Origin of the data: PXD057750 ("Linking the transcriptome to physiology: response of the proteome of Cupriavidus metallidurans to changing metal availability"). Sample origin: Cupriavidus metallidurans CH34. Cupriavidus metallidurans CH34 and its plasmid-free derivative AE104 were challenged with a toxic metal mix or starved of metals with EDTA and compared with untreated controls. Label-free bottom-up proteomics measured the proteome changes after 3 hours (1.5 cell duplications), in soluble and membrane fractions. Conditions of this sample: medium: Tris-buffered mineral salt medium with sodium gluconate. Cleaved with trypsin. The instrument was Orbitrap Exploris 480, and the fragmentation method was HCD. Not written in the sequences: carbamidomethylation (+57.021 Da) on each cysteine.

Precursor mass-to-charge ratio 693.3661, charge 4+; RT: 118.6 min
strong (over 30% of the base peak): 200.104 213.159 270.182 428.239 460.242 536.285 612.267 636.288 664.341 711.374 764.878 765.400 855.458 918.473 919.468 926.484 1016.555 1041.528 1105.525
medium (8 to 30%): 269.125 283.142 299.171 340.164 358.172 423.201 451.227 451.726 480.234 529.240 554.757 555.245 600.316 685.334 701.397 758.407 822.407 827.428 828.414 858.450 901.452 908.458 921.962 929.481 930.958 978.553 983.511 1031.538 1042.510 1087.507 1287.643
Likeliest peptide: GVLVNSGEAVGVIAAQSIGEPGTQLTM(+15.99)R, probability 0.90
Monoisotopic mass: 2769.4331 Da
Precursor error: +0.8 ppm
Bond coverage: 11 of 27
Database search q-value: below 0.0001
Source protein: DNA-directed RNA polymerase subunit beta' (rpoC, Q1LI21)
Organism: Cupriavidus metallidurans
Ions assigned:
- 200.104: int(AQ)
- 213.159: int(VL)
- 270.182: b3
- 358.172: int(VNSG)
- 423.201: y3
- 428.239: y8-CH4SO++
- 451.227: y8-H2O++
- 451.726: y8-NH3++
- 460.242: y8++
- 536.285: y4
- 664.341: y5
- 701.397: y6-CH4SO
- 765.400: y6
- 822.407: y7
- 827.428: b9
- 901.452: y8-H2O
- 919.468: y8
- 926.484: b10
- 983.511: b11
- 1041.528: y10-CH4SO
- 1087.507: y10-H2O
- 1105.525: y10
- 1287.643: y12-H2O